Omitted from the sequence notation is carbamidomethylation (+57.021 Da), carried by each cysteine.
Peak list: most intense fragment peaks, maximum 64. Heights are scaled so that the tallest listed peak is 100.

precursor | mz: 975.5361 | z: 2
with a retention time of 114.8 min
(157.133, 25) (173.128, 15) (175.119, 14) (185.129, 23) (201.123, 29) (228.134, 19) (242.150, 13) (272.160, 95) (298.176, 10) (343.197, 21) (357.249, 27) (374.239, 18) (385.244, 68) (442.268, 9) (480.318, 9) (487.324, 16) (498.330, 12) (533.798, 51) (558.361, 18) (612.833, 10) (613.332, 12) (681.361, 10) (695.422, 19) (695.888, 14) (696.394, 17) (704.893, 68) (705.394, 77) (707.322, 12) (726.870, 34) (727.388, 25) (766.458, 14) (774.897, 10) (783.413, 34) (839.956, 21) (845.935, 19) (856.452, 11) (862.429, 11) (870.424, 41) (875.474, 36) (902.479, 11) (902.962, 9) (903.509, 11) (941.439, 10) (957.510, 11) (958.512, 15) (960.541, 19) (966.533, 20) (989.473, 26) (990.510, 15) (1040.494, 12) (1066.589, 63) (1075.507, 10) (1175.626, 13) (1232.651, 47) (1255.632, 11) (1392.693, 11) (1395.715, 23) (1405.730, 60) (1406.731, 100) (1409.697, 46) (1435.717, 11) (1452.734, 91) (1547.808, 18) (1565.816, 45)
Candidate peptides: {"TVAIIGYGSQGHAHALNLK": 0.99}
Mods: none
Molecular formula: C87H140N26O25
Calculated monoisotopic mass: 1949.0483 Da
Error: +4.8 ppm
Bond coverage: 16 of 18
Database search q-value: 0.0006
Peak annotations: internal AI-CO at 157.133, a2 at 173.128, internal AI at 185.129, b2 at 201.123, internal LN at 228.134, b3 at 272.160, a4 at 357.249, y3 at 374.239, b4 at 385.244, b5-H2O at 480.318, y4 at 487.324, b5 at 498.330, y5 at 558.361, y6 at 695.422, y14^2+ at 726.870, y7 at 766.458, y15-NH3^2+ at 774.897, y15^2+ at 783.413, y16^2+ at 839.956, b17^2+ at 845.935, y17^2+ at 875.474, b18^2+ at 902.479, y8 at 903.509, y9 at 960.541, precursor-H2O^2+ at 966.533, y11 at 1175.626, y12 at 1232.651, b13 at 1255.632, b14 at 1392.693, y13 at 1395.715, y14-NH3 at 1435.717, y14 at 1452.734, y15-H2O at 1547.808, y15 at 1565.816

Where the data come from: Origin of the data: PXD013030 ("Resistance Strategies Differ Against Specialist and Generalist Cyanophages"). Sample details: organism: Synechococcus; treatment: cyanophage infection. Digest: trypsin. MS instrument: Q Exactive | fragmentation: HCD.